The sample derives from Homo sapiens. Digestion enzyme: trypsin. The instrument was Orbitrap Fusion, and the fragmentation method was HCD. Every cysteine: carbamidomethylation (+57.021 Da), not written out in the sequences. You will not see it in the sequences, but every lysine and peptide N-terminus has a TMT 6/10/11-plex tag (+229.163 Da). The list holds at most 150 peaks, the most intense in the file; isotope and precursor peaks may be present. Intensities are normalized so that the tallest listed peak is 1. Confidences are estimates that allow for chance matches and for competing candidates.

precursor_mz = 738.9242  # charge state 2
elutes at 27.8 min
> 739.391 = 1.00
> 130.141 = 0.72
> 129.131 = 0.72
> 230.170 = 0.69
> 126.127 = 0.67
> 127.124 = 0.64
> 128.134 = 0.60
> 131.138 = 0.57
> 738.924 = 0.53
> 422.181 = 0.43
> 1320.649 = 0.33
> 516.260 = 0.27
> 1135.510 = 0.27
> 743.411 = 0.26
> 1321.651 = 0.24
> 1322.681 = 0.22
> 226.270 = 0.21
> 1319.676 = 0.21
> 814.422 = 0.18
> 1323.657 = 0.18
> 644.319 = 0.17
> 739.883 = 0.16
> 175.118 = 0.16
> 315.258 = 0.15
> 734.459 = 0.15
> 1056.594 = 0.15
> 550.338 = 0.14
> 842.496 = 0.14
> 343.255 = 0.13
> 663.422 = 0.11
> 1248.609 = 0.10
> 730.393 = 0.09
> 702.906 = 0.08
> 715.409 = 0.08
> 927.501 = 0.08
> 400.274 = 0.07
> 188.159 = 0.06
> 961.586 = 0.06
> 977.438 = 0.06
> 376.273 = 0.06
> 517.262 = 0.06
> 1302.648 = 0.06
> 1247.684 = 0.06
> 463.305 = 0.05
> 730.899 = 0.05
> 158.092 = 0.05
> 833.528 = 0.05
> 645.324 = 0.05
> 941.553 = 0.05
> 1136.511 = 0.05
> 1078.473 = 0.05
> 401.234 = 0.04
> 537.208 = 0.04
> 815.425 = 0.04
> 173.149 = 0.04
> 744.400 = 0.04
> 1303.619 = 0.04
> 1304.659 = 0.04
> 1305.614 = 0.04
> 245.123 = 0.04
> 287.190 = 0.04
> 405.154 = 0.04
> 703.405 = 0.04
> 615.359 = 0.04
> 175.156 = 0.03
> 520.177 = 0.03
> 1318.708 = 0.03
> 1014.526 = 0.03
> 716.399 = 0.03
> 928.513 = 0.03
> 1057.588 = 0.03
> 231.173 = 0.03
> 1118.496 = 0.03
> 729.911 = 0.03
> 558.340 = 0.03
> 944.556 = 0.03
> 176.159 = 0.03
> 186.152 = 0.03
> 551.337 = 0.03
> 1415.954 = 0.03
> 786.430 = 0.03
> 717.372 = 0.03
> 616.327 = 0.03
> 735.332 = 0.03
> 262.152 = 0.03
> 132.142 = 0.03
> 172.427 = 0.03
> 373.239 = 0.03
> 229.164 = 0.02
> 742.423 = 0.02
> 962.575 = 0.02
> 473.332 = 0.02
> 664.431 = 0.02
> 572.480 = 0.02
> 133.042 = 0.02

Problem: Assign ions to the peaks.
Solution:
376.273	y1
463.305	y2
550.338	y3
663.422	y4
734.459	y5
833.528	y6
961.586	y7
287.190	b1
401.234	b2
516.260	b3
644.319	b4
814.422	b6
927.501	b7
944.556	y7-NH3
373.239	a2
616.327	a4
786.430	a6
729.911	precursor-H2O²⁺
738.924	precursor²⁺
230.170	cleaved tag
126.127	reporter ion
127.124	reporter ion
128.134	reporter ion
129.131	reporter ion
130.141	reporter ion
131.138	reporter ion
132.142	reporter ion isotope
231.173	cleaved tag isotope
517.262	b3 isotope
551.337	y3 isotope
645.324	b4 isotope
664.431	y4 isotope
815.425	b6 isotope

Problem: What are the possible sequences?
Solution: GNDQVAISSK 99%

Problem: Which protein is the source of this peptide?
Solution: General transcription and DNA repair factor IIH helicase subunit XPD (ERCC2, P18074), residues 498 to 507.

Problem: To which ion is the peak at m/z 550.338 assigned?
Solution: The ion at m/z 550.338 is y3, corresponding to the last 3 residues (SSK), charge 1+.

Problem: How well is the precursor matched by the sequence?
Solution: -0.7 ppm, based on a calculated m/z of 738.9248.